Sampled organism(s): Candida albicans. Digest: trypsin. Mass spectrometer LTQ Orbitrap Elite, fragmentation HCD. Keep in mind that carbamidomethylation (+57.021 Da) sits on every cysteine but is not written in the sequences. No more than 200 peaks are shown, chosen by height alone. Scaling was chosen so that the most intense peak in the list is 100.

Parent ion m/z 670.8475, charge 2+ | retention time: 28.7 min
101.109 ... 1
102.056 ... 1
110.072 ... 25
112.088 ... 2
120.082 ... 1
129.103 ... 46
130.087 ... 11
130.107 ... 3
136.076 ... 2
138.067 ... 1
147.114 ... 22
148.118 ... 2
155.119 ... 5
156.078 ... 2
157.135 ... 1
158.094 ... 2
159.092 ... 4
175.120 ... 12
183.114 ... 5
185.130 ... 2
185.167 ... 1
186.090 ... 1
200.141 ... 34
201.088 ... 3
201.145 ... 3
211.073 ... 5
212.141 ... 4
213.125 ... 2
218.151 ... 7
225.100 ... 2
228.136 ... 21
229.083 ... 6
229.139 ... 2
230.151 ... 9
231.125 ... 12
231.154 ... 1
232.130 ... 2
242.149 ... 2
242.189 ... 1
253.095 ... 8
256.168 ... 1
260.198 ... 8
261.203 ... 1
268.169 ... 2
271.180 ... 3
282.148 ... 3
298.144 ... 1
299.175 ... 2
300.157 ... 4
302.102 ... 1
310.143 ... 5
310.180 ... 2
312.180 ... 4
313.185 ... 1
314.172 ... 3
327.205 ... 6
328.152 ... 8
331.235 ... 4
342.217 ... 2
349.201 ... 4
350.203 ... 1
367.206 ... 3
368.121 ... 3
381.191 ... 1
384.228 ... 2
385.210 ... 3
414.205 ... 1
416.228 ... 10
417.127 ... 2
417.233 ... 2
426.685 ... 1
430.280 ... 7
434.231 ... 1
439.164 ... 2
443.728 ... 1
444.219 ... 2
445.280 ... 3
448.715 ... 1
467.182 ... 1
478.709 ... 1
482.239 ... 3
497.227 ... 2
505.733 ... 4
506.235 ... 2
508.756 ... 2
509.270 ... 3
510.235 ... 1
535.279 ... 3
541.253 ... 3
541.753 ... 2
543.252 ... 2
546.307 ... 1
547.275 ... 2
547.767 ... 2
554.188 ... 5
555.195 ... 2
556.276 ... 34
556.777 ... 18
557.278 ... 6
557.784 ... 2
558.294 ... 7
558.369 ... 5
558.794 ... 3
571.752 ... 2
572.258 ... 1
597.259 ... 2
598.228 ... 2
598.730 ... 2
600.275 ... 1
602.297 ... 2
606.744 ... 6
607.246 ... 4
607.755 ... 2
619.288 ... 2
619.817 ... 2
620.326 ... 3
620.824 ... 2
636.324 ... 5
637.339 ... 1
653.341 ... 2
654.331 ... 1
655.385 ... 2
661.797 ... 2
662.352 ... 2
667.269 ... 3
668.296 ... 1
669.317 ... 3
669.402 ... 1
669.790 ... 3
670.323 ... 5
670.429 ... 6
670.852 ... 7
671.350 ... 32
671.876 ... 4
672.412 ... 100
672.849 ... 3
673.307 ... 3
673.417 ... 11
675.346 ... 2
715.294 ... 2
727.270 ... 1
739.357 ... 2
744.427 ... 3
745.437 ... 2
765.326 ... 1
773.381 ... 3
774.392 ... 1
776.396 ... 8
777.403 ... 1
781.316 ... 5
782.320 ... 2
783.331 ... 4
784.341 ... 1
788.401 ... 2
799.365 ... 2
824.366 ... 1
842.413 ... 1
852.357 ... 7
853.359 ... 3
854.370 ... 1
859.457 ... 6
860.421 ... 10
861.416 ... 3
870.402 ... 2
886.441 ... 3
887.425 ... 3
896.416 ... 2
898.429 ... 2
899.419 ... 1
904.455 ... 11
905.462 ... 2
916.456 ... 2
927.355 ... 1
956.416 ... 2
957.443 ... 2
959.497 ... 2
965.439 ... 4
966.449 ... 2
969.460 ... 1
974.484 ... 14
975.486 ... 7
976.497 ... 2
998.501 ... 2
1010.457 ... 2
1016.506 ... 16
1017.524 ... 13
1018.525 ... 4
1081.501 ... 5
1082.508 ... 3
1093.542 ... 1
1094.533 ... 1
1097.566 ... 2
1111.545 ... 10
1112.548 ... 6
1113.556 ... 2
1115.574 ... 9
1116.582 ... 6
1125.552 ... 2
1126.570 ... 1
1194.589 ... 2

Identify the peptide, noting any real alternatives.
* TKHDDADLNALK [confident, 99%]

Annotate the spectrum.
101.109 immonium K; 110.072 immonium H; 129.103 y_1-18; 130.087 y_1-17; 130.107 y_1-18 13C; 147.114 y_1; 148.118 y_1 13C; 212.141 b_2-18; 213.125 b_2-17; 230.151 b_2; 231.154 b_2 13C; 242.189 y_2-18; 260.198 y_2; 261.203 y_2 13C; 299.175 int. LNA; 300.157 int. ADL; 302.102 int. DDA; 331.235 y_3; 349.201 b_3-18; 350.203 b_3-18 13C; 368.121 int. HDD; 381.191 int. KHD; 417.127 int. DDAD; 445.280 y_4; 448.715 b_8^2; 482.239 b_4; 505.733 b_9^2; 506.235 b_9^2 13C; 541.253 b_10^2; 541.753 b_10^2 13C; 547.275 y_10-18^2; 547.767 y_10-17^2; 556.276 y_10^2; 556.777 y_10^2 13C; 557.278 y_10^2 13C2; 557.784 y_10^2 13C3; 558.369 y_5; 620.326 y_11^2; 620.824 y_11^2 13C; 655.385 y_6-18; 670.852 prec^2; 744.427 y_7; 745.437 y_7 13C; 765.326 b_7-18; 783.331 b_7; 784.341 b_7 13C; 859.457 y_8; 896.416 b_8; 974.484 y_9; 975.486 y_9 13C; 976.497 y_9 13C2; 1010.457 b_9; 1081.501 b_10; 1082.508 b_10 13C; 1093.542 y_10-18; 1111.545 y_10; 1112.548 y_10 13C; 1113.556 y_10 13C2; 1194.589 b_11

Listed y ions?
y1, y2, y3, y4, y5, y7, y8, y9, y10 and y11.

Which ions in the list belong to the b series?
b2, b4, b7, b8, b9, b10 and b11.